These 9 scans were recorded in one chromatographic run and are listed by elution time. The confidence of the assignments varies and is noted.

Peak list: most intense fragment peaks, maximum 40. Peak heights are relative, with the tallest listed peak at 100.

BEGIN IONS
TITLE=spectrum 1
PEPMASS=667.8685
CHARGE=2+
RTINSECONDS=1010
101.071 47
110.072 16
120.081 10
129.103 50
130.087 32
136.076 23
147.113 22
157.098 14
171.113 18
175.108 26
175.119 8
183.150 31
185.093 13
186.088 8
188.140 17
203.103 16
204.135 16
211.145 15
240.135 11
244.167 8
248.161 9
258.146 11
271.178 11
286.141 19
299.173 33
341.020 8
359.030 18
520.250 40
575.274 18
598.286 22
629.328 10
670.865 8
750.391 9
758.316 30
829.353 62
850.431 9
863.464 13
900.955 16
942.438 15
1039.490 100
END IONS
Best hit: KELTPSYAIGQK, 0.70
Labelled peaks:
147.11: y1
863.46: y8
258.15: b2
129.10: y1-H2O
130.09: y1-NH3
240.14: b2-H2O
101.07: immonium Q
136.08: immonium Y

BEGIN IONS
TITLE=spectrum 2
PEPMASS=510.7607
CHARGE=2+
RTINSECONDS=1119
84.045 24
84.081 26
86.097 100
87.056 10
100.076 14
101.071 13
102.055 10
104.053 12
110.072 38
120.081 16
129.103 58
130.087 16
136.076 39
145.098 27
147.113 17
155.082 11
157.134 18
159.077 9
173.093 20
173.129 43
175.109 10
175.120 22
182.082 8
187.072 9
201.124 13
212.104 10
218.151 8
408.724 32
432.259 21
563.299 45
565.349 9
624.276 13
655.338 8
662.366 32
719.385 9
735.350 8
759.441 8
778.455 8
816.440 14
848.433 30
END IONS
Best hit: ATGEVMSIGR, 0.90
Modified residues: none
Elemental formula: C41H73N13O15S
Calculated mass: 1019.5070 Da
Mass error: -0.1 ppm
Backbone bonds with an ion: 5 of 9
Labelled peaks:
175.12: y1
432.26: y4
563.30: y5
662.37: y6
848.43: y8
173.09: b2
155.08: b2-H2O
212.10: b3-H2O
145.10: a2
84.05: immonium E-H2O
86.10: immonium L/I
102.06: immonium E
104.05: immonium M

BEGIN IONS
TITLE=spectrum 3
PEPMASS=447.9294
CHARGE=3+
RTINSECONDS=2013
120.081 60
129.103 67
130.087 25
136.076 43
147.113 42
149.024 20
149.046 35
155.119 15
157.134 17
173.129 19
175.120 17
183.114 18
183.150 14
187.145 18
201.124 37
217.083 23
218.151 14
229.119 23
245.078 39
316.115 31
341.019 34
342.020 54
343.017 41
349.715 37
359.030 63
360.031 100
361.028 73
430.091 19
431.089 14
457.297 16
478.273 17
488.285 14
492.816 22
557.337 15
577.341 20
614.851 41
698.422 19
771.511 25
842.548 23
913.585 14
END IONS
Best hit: IDEAAAALKQIAK, 0.99
Modified residues: none
Elemental formula: C59H104N16O19
Calculated mass: 1340.7664 Da
Mass error: +0.0 ppm
Backbone bonds with an ion: 8 of 12
Labelled peaks:
147.11: y1
218.15: y2
771.51: y7
842.55: y8
913.59: y9
457.30: y9++
492.82: y10++
557.34: y11++
614.85: y12++
229.12: b2
129.10: y1-H2O
130.09: y1-NH3
201.12: a2
316.12: int. DEA

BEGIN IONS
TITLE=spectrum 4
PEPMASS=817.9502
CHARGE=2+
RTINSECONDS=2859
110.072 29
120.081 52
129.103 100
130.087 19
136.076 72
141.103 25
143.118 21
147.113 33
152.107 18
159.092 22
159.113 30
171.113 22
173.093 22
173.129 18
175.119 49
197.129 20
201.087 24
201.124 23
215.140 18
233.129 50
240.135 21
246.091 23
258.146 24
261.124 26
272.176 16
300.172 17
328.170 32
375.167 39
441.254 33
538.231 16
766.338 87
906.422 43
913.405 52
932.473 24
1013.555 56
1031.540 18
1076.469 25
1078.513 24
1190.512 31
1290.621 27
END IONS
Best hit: KYSPQQLSAMILQK, 0.60
Labelled peaks:
147.11: y1
932.47: b8
129.10: y1-H2O
130.09: y1-NH3
258.15: y2-NH3
136.08: immonium Y

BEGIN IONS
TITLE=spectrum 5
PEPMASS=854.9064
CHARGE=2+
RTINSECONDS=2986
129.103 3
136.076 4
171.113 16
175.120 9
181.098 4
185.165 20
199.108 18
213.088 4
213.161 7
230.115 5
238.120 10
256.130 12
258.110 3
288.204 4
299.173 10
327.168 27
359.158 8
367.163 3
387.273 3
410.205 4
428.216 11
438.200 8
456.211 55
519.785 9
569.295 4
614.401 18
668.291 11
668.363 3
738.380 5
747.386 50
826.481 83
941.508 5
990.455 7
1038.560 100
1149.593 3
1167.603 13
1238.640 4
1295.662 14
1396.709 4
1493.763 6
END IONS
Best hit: YVDEVIPETSWDQK, 0.55; alternatively PASLADFC[Carbamidomethyl]EASTRQR, 0.05
The fragments do not clearly separate these candidates.
Labelled peaks (best match):
990.46: y8
129.10: y1-H2O
438.20: y7-H2O++
136.08: immonium Y

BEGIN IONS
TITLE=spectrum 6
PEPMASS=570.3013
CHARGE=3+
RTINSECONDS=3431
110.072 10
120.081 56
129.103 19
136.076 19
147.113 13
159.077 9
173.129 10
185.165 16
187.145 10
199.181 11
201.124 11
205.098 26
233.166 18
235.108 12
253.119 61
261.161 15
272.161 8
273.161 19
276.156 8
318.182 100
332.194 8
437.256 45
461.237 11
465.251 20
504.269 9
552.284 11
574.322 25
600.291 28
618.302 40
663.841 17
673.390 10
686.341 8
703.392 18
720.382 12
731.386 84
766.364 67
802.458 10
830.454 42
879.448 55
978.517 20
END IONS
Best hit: RNPYSIVLFDEVEK, 0.99
Modified residues: none
Elemental formula: C78H121N19O24
Calculated mass: 1707.8832 Da
Mass error: -0.7 ppm
Backbone bonds with an ion: 7 of 13
Labelled peaks:
147.11: y1
276.16: y2
504.27: y4
766.36: y6
879.45: y7
978.52: y8
618.30: b5
731.39: b6
830.45: b7
129.10: y1-H2O
600.29: b5-H2O
703.39: a6
802.46: a7
173.13: int. SI-CO
201.12: int. SI
233.17: int. LF-CO
261.16: int. LF
461.24: int. PYSI
673.39: int. PYSIVL
120.08: immonium F
136.08: immonium Y

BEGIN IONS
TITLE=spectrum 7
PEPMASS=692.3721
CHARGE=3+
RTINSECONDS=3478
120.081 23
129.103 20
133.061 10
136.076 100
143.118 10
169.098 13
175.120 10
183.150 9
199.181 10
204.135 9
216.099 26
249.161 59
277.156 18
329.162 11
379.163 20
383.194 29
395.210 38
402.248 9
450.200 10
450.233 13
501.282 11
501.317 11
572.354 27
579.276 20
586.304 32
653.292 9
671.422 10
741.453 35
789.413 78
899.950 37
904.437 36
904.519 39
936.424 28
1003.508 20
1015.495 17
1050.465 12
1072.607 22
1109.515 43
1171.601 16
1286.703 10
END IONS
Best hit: KISELGIYPAVDPLESTSR, 0.99
Modified residues: none
Elemental formula: C92H151N23O31
Calculated mass: 2074.0946 Da
Mass error: -0.1 ppm
Backbone bonds with an ion: 8 of 18
Labelled peaks:
175.12: y1
450.23: y4
579.28: y5
789.41: y7
395.21: y7++
904.44: y8
1003.51: y9
1171.60: y11
586.30: y11++
741.45: b7
904.52: b8
1072.61: b10
1286.70: b12
169.10: int. PA
249.16: int. IY-CO
277.16: int. IY
383.19: int. PAVD
136.08: immonium Y

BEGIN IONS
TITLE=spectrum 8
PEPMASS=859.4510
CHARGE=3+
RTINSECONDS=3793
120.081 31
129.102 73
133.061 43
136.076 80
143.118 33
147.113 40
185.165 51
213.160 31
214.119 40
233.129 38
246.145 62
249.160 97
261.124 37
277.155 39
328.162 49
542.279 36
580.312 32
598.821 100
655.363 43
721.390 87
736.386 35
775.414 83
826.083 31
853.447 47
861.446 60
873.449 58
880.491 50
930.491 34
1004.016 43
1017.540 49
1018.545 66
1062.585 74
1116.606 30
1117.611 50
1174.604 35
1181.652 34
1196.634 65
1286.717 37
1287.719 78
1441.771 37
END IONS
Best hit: VLNDKFGVVEGLMTTVHSTTATQK, 0.90
Modified residues: none
Elemental formula: C112H186N30O37S
Calculated mass: 2575.3316 Da
Mass error: -0.2 ppm
Backbone bonds with an ion: 7 of 23
Labelled peaks:
147.11: y1
736.39: y7
873.45: y8
1174.60: y11
930.49: y18++
1004.02: y19++
213.16: b2
129.10: y1-H2O
277.16: b5-NH3++
185.17: a2
853.45: precursor-H2O+++
120.08: immonium F

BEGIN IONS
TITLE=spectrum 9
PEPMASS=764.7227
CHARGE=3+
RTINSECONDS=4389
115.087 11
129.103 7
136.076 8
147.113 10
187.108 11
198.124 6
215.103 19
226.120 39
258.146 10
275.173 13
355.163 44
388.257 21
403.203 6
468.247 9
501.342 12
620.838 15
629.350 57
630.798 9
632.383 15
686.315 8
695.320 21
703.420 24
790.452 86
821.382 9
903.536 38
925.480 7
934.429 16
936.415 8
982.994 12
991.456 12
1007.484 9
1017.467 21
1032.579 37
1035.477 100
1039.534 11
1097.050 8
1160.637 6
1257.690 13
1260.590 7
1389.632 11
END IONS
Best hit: VDIDGRDYTPQEISAMILQK, 0.99
Modified residues: none
Elemental formula: C99H162N26O34S
Calculated mass: 2291.1467 Da
Mass error: -0.2 ppm
Backbone bonds with an ion: 16 of 19
Labelled peaks:
147.11: y1
275.17: y2
388.26: y3
501.34: y4
632.38: y5
703.42: y6
790.45: y7
903.54: y8
1032.58: y9
1160.64: y10
1257.69: y11
629.35: y11++
925.48: y16++
982.99: y17++
1039.53: y18++
1097.05: y19++
215.10: b2
934.43: b8
1035.48: b9
1260.59: b11
630.80: b11++
1389.63: b12
695.32: b12++
129.10: y1-H2O
258.15: y2-NH3
620.84: y11-NH3++
1017.47: b9-H2O
686.32: b12-H2O++
187.11: a2
1007.48: a9
198.12: int. PQ-CO
226.12: int. PQ
355.16: int. PQE
403.20: int. ISAM
468.25: int. PQEI
136.08: immonium Y

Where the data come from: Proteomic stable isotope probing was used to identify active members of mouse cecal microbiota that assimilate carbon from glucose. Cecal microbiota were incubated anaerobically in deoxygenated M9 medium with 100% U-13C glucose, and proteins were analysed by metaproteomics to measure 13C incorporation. Recorded for this sample: organism: mouse cecal microbiota; treatment: 100% U-13C glucose labelling; medium: deoxygenated M9 medium with 0.3 g/L sodium thioglycolate; setting: anaerobic incubation. Enzyme used for proteolysis: trypsin. Peptides were fragmented with HCD and the spectra were recorded on Orbitrap Fusion Lumos.